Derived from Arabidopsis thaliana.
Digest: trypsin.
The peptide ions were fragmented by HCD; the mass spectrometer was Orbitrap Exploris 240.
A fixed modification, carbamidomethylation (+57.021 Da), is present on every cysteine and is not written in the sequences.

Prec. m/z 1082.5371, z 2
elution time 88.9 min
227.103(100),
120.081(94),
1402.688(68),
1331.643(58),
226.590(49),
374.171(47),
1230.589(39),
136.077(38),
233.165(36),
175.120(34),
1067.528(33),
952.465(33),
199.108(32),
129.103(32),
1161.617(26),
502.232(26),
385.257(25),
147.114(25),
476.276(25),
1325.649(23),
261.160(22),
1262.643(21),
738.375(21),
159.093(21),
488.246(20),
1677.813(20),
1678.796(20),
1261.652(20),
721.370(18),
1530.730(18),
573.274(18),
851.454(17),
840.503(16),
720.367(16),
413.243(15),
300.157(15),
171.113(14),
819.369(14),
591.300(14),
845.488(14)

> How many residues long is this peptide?
Length: 18 residues.

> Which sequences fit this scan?
1. IFPEFQATYSELFDSLEK, firm

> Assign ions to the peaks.
ion	m/z
imm. F	120.081
y1-H2O	129.103
imm. Y	136.077
y1	147.114
PE-CO internal	199.108
PE internal	227.103
a2	233.165
b2	261.160
FPE internal	374.171
y4	476.276
PEFQ internal	502.232
PEFQA internal	573.274
y5	591.300
y6-H2O	720.367
y6	738.375
y7	851.454
y16^2	952.465
y9	1067.528
y10	1230.589
y11	1331.643
y12	1402.688
y13	1530.730
y14	1677.813

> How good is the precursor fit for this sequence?
The mass error is +8.5 ppm, as the calculated m/z is 1082.5279.

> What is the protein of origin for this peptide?
Allene oxide synthase, chloroplastic (CYP74A, Q96242), residues 182 to 199 (shared; other genes: 3).

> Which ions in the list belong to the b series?
b2.

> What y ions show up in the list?
y1, y4, y5, y6, y7, y9, y10, y11, y12, y13, y14 and y16.